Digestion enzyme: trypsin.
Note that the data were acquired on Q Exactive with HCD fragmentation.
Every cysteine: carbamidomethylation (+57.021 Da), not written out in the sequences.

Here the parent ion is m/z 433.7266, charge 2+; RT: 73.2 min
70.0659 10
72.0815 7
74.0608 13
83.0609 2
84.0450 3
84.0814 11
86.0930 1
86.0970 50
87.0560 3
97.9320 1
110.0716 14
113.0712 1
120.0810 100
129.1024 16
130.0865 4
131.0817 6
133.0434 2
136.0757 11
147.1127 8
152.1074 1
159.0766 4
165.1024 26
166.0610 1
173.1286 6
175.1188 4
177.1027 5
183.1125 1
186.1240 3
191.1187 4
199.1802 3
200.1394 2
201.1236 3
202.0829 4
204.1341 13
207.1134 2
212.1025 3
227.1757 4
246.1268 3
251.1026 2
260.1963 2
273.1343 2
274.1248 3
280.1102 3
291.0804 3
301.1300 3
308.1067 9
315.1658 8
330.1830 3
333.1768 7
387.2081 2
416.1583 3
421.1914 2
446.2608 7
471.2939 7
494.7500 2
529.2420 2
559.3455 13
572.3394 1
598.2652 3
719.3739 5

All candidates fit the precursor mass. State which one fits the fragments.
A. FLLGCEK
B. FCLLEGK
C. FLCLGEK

FCLLEGK, option B.

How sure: near certain
Explained peaks: 84.0450 immonium E-H2O, 84.0814 immonium K-NH3, 86.0970 immonium L/I, 120.0810 immonium F, 129.1024 y1-H2O+, 130.0865 y1-NH3+, 133.0434 immonium C(cam), 147.1127 y1+, 186.1240 y2-H2O+, 199.1802 LL-CO internal, 204.1341 y2+, 227.1757 LL internal, 280.1102 a2+, 308.1067 b2+, 315.1658 y3-H2O+, 333.1768 y3+, 387.2081 CLL internal, 421.1914 b3+, 446.2608 y4+, 559.3455 y5+, 719.3739 y6+